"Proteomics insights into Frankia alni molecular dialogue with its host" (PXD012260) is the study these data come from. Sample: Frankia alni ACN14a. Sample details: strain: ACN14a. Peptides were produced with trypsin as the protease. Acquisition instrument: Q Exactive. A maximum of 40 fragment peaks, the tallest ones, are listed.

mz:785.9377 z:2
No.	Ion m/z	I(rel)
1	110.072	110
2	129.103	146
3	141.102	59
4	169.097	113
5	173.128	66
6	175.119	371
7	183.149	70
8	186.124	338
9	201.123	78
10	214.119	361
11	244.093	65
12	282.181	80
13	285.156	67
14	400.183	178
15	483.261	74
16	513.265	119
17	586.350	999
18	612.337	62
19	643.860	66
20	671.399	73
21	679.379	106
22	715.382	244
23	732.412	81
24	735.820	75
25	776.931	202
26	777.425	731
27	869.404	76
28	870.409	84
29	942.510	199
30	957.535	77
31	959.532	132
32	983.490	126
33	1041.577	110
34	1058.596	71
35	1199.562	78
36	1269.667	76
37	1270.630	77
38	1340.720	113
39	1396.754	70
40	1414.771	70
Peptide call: NVADLVNISSVAGRR (0.99)
Mods: none
Chemical formula: C65H115N23O22
Theoretical neutral mass: 1569.8587 Da
Error: +1.4 ppm
Explained intensity: 75%
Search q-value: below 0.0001
From protein: Clavaldehyde dehydrogenase (cad, Q0RGK7)
Precursor neutral mass: 1569.861 Da
Order not fixed by the main ion series: N1-V2, N7-I8, S9-R14
Fragment annotation:
int(IS-CO): 173.128
y1: 175.119
a2: 186.124
int(IS): 201.123
b2: 214.119
b3: 285.156
b4: 400.183
b5: 513.265
y11++: 586.350
b6: 612.337
y12++: 643.860
y13++: 679.379
y7-NH3: 715.382
y7: 732.412
parent-H2O++: 776.931
parent-NH3++: 777.425
y9-NH3: 942.510
y9: 959.532
y10-NH3: 1041.577
y13-NH3: 1340.720
b14: 1396.754